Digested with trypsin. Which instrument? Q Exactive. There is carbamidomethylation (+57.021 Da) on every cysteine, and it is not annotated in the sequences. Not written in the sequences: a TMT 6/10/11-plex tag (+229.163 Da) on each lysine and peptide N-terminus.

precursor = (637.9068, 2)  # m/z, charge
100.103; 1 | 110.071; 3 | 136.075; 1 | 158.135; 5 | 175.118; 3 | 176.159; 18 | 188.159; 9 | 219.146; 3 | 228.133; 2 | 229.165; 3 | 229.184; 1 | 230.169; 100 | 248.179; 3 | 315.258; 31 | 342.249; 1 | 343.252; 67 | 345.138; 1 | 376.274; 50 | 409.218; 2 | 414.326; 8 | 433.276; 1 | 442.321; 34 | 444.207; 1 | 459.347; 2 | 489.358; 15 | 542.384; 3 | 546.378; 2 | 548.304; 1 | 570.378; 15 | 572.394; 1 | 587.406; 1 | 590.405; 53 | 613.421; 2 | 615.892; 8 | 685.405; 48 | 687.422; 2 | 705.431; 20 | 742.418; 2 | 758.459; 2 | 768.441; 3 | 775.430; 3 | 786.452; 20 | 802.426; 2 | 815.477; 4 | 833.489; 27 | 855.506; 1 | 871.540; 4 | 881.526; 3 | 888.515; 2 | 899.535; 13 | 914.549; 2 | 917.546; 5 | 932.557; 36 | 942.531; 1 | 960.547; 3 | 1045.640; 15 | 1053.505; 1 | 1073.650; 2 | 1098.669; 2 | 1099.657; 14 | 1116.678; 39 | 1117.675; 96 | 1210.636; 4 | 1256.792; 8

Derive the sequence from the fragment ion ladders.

The precursor is at m/z 637.9068, its charge is 2+, and its neutral mass is 1273.799 Da.

y ladder from the C-terminus, baseline water + proton = 19.018:
y1 376.274: +357.256 = K(+229.16)
y2 489.358: +113.084 = L/I
y3 590.405: +101.047 = T
y4 705.431: +115.026 = D
y5 833.489: +128.058 = Q
y6 932.557: +99.068 = V
From the final y ion to the full peptide (MH+): 342.25 = L/I with the terminal +229.16

b series from the N-terminal end, starting value H+ (1.007):
b1 343.252: +342.245 = L/I with the terminal +229.16
b2 442.321: +99.069 = V
b3 570.378: +128.057 = Q
b4 685.405: +115.027 = D
b5 786.452: +101.047 = T
b6 899.535: +113.083 = L/I
Spacing between the final b ion and MH+ minus water: 357.26 = K(+229.16)

Answer: the peptide is LVQDTIK, with calculated mass 1273.801 Da. Telling L from I takes more than these masses.

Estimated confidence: near certain, 99%
Peak identities:
ion	m/z
tag ion	230.17
b_1	343.25
y_3	590.41
y_1	376.27
b_4	685.41
y_6	932.56
b_2	442.32
a_1	315.26
y_5	833.49
y_4	705.43
b_5	786.45
b_3	570.38
y_2	489.36
b_6	899.54
a_2	414.33
a_6	871.54
y_5-18	815.48
a_3	542.38
b_6-18	881.53
b_5-18	768.44
a_5	758.46
y_4-18	687.42
int(VQ)	228.13
y_6-18	914.55
y_3-18	572.39
int(QDT)	345.14
int(VQDT)	444.21